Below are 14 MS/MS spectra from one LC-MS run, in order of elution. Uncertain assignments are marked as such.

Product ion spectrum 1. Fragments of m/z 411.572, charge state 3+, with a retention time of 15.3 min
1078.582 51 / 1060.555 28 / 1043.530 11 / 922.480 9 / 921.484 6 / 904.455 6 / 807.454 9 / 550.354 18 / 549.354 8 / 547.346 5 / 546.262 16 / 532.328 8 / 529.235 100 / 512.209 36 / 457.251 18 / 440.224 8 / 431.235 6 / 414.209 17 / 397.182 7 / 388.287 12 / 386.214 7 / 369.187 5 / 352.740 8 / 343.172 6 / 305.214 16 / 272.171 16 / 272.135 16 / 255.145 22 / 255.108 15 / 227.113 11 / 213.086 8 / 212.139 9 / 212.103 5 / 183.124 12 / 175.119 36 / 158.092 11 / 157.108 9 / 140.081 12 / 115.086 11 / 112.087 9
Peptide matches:
1. RDAADK[TMTpro]PR, 0.99
Chemical formula: C45[13C]7H90N16[15N]2O16; Monoisotopic mass: 1231.6958 Da; Share of listed intensity explained: 53%; Backbone bonds with an ion: 6 of 7
Annotation: 529.24 [b5] | 175.12 [y1] | 512.21 [b5-17] | 255.15 [y2-17] | 414.21 [b4] | 305.21 [intact tag] | 272.14 [b2] | 272.17 [y2] | 255.11 [b2-17] | 158.09 [y1-17] | 157.11 [y1-18] | 112.09 [imm(R-17)] | 352.74 [y3^2] | 397.18 [b4-17] | 386.21 [a4] | 343.17 [b3]

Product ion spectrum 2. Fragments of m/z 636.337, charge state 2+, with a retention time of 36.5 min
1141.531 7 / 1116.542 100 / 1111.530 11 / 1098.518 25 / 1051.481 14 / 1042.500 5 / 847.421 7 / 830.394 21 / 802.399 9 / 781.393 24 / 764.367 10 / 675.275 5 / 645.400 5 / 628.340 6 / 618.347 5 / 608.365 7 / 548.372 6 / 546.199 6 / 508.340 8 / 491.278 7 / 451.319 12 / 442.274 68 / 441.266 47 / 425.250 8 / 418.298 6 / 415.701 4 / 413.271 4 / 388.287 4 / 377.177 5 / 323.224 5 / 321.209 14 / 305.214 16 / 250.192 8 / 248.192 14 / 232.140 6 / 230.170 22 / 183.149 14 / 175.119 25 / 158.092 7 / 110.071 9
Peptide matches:
1. [TMTpro]-ADH[Oxidation]GEPIGR, 0.75
2. anything else, 0.25
Annotation: 442.27 [y4] | 175.12 [y1] | 781.39 [y7] | 830.39 [b5] | 305.21 [intact tag] | 764.37 [y7-17] | 802.40 [a5] | 110.07 [imm(H)] | 425.25 [y4-17] | 491.28 [b2] | 158.09 [y1-17] | 628.34 [y6] | 232.14 [y2] | 415.70 [b5^2]

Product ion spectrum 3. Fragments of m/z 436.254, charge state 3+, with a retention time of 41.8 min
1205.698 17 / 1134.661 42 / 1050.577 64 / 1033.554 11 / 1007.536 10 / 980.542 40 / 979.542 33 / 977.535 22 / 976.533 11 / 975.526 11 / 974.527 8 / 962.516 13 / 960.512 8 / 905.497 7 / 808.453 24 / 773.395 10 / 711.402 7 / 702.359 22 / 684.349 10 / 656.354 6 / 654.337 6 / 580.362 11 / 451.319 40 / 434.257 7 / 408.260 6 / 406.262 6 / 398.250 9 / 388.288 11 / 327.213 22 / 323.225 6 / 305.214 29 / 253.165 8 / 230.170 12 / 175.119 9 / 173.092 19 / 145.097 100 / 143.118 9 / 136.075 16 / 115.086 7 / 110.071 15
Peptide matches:
1. TAGLRPMEK[TMTpro], 0.99
Chemical formula: C50[13C]7H100N14[15N]2O16S; Monoisotopic mass: 1305.7399 Da; Share of listed intensity explained: 44%; Backbone bonds with an ion: 6 of 8
Annotation: 145.10 [a2] | 1134.66 [y7] | 451.32 [y1] | 305.21 [intact tag] | 808.45 [y4] | 327.21 [internal-GLR] | 173.09 [b2] | 1205.70 [y8] | 580.36 [y2] | 398.25 [internal-AGLR] | 711.40 [y3]

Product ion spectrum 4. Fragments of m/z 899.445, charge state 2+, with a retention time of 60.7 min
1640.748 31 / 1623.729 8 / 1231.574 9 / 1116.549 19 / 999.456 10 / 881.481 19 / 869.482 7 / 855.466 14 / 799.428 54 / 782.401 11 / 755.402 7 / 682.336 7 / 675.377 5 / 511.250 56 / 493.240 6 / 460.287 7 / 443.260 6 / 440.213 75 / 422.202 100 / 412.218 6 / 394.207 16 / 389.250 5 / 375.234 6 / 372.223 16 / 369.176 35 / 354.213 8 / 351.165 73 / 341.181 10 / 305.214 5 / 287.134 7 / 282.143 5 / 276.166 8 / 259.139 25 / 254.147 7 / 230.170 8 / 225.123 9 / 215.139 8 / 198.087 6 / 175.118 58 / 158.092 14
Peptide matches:
1. [TMTpro]-FDDTSEPPTETVR, 0.85
2. anything else, 0.15
Chemical formula: C71[13C]7H121N17[15N]2O29; Monoisotopic mass: 1796.8753 Da; Share of listed intensity explained: 25%; Backbone bonds with an ion: 5 of 12
Annotation: 175.12 [y1] | 799.43 [y7] | 1116.55 [y10] | 158.09 [y1-17] | 782.40 [y7-17] | 999.46 [b6] | 1231.57 [y11] | 682.34 [b3] | 375.23 [y3] | 305.21 [intact tag]

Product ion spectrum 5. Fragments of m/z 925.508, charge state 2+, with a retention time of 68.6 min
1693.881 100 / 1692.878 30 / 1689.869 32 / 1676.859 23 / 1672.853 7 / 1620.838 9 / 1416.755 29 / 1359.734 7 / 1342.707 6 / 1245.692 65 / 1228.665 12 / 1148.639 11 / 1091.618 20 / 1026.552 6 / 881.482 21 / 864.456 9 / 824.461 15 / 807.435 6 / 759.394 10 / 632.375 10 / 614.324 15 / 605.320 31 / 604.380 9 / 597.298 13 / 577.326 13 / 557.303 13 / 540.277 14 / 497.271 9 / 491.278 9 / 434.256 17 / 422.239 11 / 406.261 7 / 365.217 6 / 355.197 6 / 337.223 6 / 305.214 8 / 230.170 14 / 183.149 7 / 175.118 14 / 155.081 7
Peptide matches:
1. [TMTpro]-EGNPGPLGPIGP[Oxidation]P[Oxidation]GVR, 0.70
2. anything else, 0.30
Annotation: 1245.69 [y13] | 605.32 [b3] | 1416.76 [y15] | 881.48 [y9] | 1091.62 [y11] | 434.26 [b1] | 824.46 [y8] | 614.32 [y6] | 175.12 [y1] | 540.28 [y5-17] | 557.30 [y5] | 577.33 [a3] | 597.30 [y6-17] | 1228.67 [y13-17] | 1148.64 [y12] | 422.24 [internal-PGPLG] | 759.39 [b5] | 864.46 [y9-17] | 491.28 [b2] | 305.21 [intact tag] | 406.26 [a1] | 155.08 [internal-PG] | 1359.73 [y14] | 365.22 [internal-PGPL] | 1342.71 [y14-17] | 807.44 [y8-17] | 1026.55 [b8]

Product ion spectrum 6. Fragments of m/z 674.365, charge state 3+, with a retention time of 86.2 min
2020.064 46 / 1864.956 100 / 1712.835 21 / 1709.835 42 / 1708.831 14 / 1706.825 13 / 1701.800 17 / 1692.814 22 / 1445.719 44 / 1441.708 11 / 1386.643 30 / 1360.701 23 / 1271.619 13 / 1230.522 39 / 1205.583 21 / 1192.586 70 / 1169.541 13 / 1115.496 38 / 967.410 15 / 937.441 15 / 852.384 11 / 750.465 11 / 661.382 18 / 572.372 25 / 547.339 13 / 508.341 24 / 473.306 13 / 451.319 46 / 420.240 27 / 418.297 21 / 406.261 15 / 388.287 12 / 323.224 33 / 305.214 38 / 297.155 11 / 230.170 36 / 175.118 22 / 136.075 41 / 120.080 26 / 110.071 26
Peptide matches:
1. [TMTpro]-DIQPAFSADDIAK[TMTpro] and a sodium ion in place of a proton (+21.982 Da), position not fixed by the fragments, 0.40
2. anything else, 0.60
Annotation: 451.32 [y1] | 305.21 [intact tag] | 1386.64 [b10] | 420.24 [b1] | 120.08 [imm(F)] | 1360.70 [y10] | 661.38 [b3] | 1271.62 [b9] | 750.47 [y4]

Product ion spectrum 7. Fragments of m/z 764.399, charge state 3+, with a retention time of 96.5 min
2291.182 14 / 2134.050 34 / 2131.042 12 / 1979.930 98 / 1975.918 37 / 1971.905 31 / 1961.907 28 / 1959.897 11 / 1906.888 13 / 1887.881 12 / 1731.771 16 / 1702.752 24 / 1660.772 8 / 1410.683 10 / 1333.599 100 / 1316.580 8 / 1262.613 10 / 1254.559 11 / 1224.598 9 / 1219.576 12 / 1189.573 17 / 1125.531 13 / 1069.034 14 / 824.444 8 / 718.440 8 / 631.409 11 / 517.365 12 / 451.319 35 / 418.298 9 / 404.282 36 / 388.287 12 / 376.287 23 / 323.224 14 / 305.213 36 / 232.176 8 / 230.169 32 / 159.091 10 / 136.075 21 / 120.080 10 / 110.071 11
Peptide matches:
1. [TMTpro]-VLNSYWVGEDSTYK[TMTpro] plus a sodium ion in place of a proton (+21.982 Da), site not determined, 0.90
Annotation: 404.28 [b1] | 305.21 [intact tag] | 451.32 [y1] | 376.29 [a1] | 136.08 [imm(Y)] | 2291.18 [p] | 1125.53 [y7] | 517.37 [b2] | 631.41 [b3] | 1410.68 [y9] | 159.09 [imm(W)] | 1224.60 [y8] | 718.44 [b4] | 1660.77 [y11]

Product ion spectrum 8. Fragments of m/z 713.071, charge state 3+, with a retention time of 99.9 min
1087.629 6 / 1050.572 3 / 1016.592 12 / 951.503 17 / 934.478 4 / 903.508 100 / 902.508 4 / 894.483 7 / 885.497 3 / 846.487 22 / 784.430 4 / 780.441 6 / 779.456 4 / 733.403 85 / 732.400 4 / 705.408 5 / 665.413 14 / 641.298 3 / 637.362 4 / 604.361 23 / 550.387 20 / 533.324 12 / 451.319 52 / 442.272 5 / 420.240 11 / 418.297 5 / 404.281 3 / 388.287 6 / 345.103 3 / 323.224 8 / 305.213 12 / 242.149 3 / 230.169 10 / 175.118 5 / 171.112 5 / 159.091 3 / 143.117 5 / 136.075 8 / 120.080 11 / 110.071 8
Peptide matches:
1. [TMTpro]-DLAEIGIAVGNN[Deamidated]DVK[TMTpro], 0.90
2. [TMTpro]-DLAEIGIAVGN[Deamidated]NDVK[TMTpro], 0.10
Chemical formula: C81[13C]14H159N19[15N]4O31; Monoisotopic mass: 2136.1923 Da; Share of listed intensity explained: 83%; Backbone bonds with an ion: 14 of 14
Annotation, assuming the first: 903.51 [b6] | 733.40 [b4] | 451.32 [y1] | 604.36 [b3] | 846.49 [b5] | 550.39 [y2] | 951.50 [y6] | 665.41 [y3] | 305.21 [intact tag] | 1016.59 [b7] | 533.32 [b2] | 420.24 [b1] | 894.48 [y5] | 1087.63 [b8] | 780.44 [y4] | 171.11 [internal-IG] | 705.41 [a4] | 143.12 [internal-IG-28] | 637.36 [y10-18^2] | 934.48 [y6-17] | 885.50 [b6-18] | 345.10 [internal-NN[Deamidated]D] | 1050.57 [y7] | 242.15 [internal-GIA]

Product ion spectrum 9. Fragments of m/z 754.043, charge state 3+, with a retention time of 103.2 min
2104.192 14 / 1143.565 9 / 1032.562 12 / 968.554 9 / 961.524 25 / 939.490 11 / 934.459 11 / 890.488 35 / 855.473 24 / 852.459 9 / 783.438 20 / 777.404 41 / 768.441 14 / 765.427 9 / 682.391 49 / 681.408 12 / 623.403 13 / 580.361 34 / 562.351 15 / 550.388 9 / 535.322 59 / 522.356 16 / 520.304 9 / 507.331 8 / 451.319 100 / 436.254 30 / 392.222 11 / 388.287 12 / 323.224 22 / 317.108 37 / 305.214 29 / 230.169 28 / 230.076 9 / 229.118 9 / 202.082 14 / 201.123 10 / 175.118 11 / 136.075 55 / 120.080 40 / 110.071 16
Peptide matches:
1. SNDIDLEGFDSVISSTEK[TMTpro], 0.90
Chemical formula: C90[13C]7H155N21[15N]2O38; Monoisotopic mass: 2259.1079 Da; Share of listed intensity explained: 36%; Backbone bonds with an ion: 8 of 17
Annotation: 451.32 [y1] | 120.08 [imm(F)] | 317.11 [b3] | 580.36 [y2] | 305.21 [intact tag] | 855.47 [y5] | 562.35 [y2-18] | 768.44 [y4] | 202.08 [b2] | 681.41 [y3] | 968.55 [y6]

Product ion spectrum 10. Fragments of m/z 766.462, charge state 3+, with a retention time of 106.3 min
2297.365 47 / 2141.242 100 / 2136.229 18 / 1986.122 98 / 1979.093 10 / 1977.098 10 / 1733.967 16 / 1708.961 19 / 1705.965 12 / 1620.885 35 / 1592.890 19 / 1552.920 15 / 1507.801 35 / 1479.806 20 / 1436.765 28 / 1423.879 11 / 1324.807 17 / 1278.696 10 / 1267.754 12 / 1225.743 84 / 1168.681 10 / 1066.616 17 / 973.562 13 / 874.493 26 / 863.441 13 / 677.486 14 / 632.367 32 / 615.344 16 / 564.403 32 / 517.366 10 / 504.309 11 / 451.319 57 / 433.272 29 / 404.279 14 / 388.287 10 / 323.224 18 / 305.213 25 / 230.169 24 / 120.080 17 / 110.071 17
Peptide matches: unassigned

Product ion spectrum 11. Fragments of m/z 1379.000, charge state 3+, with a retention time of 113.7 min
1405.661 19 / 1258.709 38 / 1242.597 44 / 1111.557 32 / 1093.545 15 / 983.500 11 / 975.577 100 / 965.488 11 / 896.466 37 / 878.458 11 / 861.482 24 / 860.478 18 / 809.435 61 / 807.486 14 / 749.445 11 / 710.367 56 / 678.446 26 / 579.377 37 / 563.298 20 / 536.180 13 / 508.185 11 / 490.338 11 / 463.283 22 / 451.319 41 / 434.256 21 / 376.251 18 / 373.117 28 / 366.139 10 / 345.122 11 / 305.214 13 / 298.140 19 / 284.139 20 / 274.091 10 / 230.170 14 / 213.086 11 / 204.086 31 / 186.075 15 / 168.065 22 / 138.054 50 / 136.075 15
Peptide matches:
1. [TMTpro]-EEFVSSQMYSTNYDQILPDC[Carbamidomethyl]YPWPAEVQK[TMTpro] at M+2, 0.98
Chemical formula: C174[13C]14H276N38[15N]4O58S2; Monoisotopic mass: 4131.9731 Da; Share of listed intensity explained: 72%; Backbone bonds with an ion: 15 of 28
Annotation: 975.58 [y6] | 809.44 [b4] | 710.37 [b3] | 1242.60 [b8] | 451.32 [y1] | 1258.71 [y8] | 896.47 [b5] | 579.38 [y2] | 1111.56 [b7] | 373.12 [internal-PDC[Carbamidomethyl]] | 678.45 [y3] | 434.26 [b1] | 284.14 [internal-PW] | 563.30 [b2] | 298.14 [internal-PAE] | 1405.66 [b9] | 136.08 [imm(Y)] | 1093.55 [b7-18] | 807.49 [y4] | 305.21 [intact tag] | 536.18 [internal-PDC[Carbamidomethyl]Y] | 983.50 [b6] | 213.09 [internal-PD] | 965.49 [b6-18] | 878.46 [b5-18]

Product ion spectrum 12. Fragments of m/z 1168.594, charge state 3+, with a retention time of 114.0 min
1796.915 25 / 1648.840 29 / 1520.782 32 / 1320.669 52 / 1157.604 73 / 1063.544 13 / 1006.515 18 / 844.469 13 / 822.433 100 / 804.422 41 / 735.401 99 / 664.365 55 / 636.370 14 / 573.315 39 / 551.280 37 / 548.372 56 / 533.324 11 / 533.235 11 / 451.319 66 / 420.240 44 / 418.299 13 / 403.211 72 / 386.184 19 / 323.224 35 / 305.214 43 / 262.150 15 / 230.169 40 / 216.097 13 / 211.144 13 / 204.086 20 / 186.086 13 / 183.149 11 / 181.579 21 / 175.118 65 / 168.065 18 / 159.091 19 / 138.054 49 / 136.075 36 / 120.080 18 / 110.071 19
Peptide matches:
1. [TMTpro]-DMLASPSTSGQLSQFGASLYGQQSALGLPMR at M+1, 0.90
Chemical formula: C145[13C]7H245N39[15N]2O49S2; Monoisotopic mass: 3501.7557 Da; Share of listed intensity explained: 69%; Backbone bonds with an ion: 14 of 30
Annotation: 822.43 [b5] | 735.40 [b4] | 1157.60 [y11] | 403.21 [y3] | 175.12 [y1] | 664.37 [b3] | 1320.67 [y12] | 420.24 [b1] | 305.21 [intact tag] | 804.42 [b5-18] | 573.32 [y5] | 551.28 [b2] | 136.08 [imm(Y)] | 1520.78 [y14] | 1648.84 [y16] | 386.18 [y3-17] | 120.08 [imm(F)] | 1006.52 [b7] | 636.37 [a3] | 186.09 [internal-GQ] | 844.47 [y8] | 216.10 [internal-SQ] | 211.14 [internal-LP] | 183.15 [internal-LP-28]

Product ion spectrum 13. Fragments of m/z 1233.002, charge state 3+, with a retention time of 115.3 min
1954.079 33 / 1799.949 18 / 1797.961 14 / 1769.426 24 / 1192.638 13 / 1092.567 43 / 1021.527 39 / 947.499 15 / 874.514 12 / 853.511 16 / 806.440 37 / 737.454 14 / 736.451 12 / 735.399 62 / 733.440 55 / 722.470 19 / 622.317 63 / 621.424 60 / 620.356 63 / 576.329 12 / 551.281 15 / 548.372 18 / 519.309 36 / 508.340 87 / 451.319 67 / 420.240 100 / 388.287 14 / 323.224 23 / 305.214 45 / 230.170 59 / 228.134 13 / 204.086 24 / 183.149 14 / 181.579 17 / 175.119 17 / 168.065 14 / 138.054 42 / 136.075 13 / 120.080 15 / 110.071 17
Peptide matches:
1. [TMTpro]-DVTLPLEAERPLVTDMTPSLETEMTLGK[TMTpro] at M+2, 0.90
Chemical formula: C149[13C]14H274N34[15N]4O53S2; Monoisotopic mass: 3693.9706 Da; Share of listed intensity explained: 46%; Backbone bonds with an ion: 10 of 27
Annotation: 420.24 [b1] | 508.34 [y2] | 451.32 [y1] | 620.36 [b3] | 621.42 [y3] | 733.44 [b4] | 305.21 [intact tag] | 519.31 [b2] | 1954.08 [b15] | 722.47 [y4] | 853.51 [y5]

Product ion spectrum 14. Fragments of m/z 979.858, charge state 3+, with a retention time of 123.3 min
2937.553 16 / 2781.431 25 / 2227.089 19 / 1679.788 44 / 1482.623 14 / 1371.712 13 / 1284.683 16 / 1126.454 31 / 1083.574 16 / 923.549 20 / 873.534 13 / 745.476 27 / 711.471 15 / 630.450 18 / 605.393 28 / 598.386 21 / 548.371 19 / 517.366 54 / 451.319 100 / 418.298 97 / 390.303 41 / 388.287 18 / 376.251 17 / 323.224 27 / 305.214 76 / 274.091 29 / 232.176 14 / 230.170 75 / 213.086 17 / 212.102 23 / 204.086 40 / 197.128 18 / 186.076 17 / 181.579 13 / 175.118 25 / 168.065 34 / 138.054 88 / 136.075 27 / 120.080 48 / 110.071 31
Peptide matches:
1. [TMTpro]-LVIDQIDNGFFSPNQPDLFK[TMTpro] and a sodium ion in place of a proton (+21.982 Da), position not fixed by the fragments, 0.90
Annotation: 451.32 [y1] | 418.30 [b1] | 305.21 [intact tag] | 517.37 [b2] | 120.08 [imm(F)] | 390.30 [a1] | 745.48 [b4] | 598.39 [y2] | 2227.09 [b17] | 630.45 [b3] | 2937.55 [p] | 1284.68 [y8] | 711.47 [y3] | 1371.71 [y9] | 873.53 [b5]

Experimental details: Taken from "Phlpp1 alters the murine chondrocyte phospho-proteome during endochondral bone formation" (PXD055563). Derived from Mus musculus. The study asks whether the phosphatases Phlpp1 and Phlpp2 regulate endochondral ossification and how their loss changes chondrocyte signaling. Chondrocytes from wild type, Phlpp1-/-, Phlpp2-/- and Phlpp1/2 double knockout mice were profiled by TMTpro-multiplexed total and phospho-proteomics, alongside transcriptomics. Recorded for this sample: material: chondrocytes; extract: total protein (unenriched); fraction: 11. Proteolysis was carried out with trypsin. Mass spectrometer used: Orbitrap Fusion Lumos.